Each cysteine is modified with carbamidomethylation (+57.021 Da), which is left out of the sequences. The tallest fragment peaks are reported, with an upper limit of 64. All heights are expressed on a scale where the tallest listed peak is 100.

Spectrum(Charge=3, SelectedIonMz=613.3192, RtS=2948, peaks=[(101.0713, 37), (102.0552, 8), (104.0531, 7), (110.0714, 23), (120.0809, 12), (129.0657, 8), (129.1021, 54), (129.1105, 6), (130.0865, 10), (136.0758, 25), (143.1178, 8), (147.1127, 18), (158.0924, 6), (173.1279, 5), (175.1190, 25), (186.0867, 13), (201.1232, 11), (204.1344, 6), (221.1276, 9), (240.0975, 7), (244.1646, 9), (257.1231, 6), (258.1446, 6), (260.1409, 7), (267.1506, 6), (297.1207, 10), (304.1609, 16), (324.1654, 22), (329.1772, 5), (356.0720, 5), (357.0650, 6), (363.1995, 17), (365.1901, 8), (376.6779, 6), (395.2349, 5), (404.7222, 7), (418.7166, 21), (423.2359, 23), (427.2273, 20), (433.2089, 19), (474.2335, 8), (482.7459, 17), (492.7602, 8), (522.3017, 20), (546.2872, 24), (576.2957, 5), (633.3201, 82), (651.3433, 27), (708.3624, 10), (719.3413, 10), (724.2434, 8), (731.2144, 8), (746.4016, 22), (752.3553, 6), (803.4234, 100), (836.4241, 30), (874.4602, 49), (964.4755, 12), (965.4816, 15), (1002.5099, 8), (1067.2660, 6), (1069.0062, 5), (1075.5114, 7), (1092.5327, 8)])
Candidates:
1. VSHVVEGQQAGLSIEER (prob. 0.99)
PTMs: none
Share of listed intensity explained: 68%
Order not fixed by the main ion series: V1-H3
Peak assignments: 803.4234 y7 | 633.3201 y5 | 874.4602 y8 | 101.0713 Q immonium | 836.4241 b8 | 651.3433 b6 | 175.1190 y1 | 546.2872 y4 | 423.2359 b4 | 110.0714 H immonium | 746.4016 y6 | 324.1654 b3 | 418.7166 b8^2 | 522.3017 b5 | 433.2089 y3 | 482.7459 b9^2 | 304.1609 y2 | 186.0867 int GQ | 964.4755 b9 | 201.1232 int LS | 708.3624 b7 | 102.0552 E immonium | 492.7602 y9-18^2 | 129.0657 int AG | 474.2335 b9-17^2 | 365.1901 y6-17^2 | 1002.5099 y9 | 1092.5327 b11 | 1075.5114 b11-17 | 258.1446 int GLS | 257.1231 int QQ | 158.0924 y1-17 | 173.1279 int LS-28

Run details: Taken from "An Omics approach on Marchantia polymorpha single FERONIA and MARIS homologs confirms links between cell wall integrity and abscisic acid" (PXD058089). The biological material was derived from Marchantia polymorpha. The protease used was trypsin. Mass spectrometer: Q Exactive Plus. Fragmentation method: HCD.